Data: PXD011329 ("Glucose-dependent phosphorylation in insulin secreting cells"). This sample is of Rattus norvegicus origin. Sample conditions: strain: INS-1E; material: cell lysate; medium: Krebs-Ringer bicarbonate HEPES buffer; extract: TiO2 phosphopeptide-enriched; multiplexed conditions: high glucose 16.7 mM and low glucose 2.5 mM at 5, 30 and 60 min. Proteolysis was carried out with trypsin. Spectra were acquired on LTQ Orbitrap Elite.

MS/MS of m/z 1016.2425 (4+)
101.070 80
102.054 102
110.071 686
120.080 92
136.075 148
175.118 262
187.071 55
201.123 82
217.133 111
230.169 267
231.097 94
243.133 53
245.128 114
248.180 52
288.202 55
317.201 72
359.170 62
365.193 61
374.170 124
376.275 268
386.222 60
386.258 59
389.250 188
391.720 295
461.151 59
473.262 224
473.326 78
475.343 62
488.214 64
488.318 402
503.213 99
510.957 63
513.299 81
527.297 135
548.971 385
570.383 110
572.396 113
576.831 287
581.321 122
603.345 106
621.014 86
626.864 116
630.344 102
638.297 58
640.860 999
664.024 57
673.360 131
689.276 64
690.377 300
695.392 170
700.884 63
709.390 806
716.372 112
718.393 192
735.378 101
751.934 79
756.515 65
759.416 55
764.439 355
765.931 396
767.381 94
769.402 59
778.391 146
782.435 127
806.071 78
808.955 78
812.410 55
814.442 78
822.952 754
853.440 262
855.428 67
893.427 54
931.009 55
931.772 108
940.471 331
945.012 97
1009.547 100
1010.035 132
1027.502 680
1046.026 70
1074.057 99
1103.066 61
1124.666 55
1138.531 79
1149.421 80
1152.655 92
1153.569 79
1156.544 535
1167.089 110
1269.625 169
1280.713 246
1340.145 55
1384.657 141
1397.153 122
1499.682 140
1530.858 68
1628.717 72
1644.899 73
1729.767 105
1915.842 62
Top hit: [+229.1629]-SPRPDASIVQHINPFEEGETEDDLESSYSDVTIR, probability 99%
Modifications: a TMT 6/10/11-plex tag on the N-terminus; Chemical formula: C171[13C]4H270N45[15N]O65; Precursor error: +1.7 ppm; Matched intensity: 80%; Backbone bonds with an ion: 28 of 33; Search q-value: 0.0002; From protein: Torsin-1A-interacting protein 1 (Tor1aip1, Q5PQX1); Taxon: Rattus norvegicus; Measured neutral mass: 4060.941 Da; Stretches of unproven order: P2-D5, A6-I8
Annotated peaks:
* 101.070 = imm Q
* 102.054 = imm E
* 110.071 = imm H
* 120.080 = imm F
* 136.075 = imm Y
* 175.118 = y1
* 187.071 = internal-DA
* 201.123 = internal-SI
* 217.133 = internal-PF-CO
* 230.169 = tag ion
* 231.097 = internal-ET
* 243.133 = internal-LE
* 245.128 = internal-PF
* 288.202 = y2
* 317.201 = b1
* 359.170 = internal-NPF
* 365.193 = internal-VQH
* 374.170 = internal-PFE
* 386.258 = a2
* 389.250 = y3
* 391.720 = b5^2
* 461.151 = internal-TEDD
* 473.262 = b11^3
* 488.214 = internal-NPFE
* 488.318 = y4
* 503.213 = internal-PFEE
* 510.957 = b12^3
* 527.297 = b8^2
* 548.971 = b13^3
* 576.831 = b9^2
* 581.321 = b14^3
* 603.345 = y5
* 630.344 = b15^3
* 640.860 = b10^2
* 673.360 = b16^3
* 689.276 = internal-PFEEGE
* 690.377 = y6
* 709.390 = b11^2
* 716.372 = b17^3
* 735.378 = b18^3
* 765.931 = b12^2
* 778.391 = b19^3
* 782.435 = b5
* 814.442 = b13-NH3^2
* 822.952 = b13^2
* 853.440 = y7
* 893.427 = b22^3
* 931.772 = b23^3
* 940.471 = y8
* 945.012 = b15^2
* 1027.502 = y9
* 1074.057 = b17^2
* 1124.666 = a9
* 1138.531 = y10-H2O
* 1152.655 = b9
* 1156.544 = y10
* 1167.089 = b19^2
* 1269.625 = y11
* 1280.713 = b10
* 1384.657 = y12
* 1397.153 = b23^2
* 1499.682 = y13
* 1530.858 = b12
* 1628.717 = y14
* 1644.899 = b13
* 1729.767 = y15
* 1915.842 = y17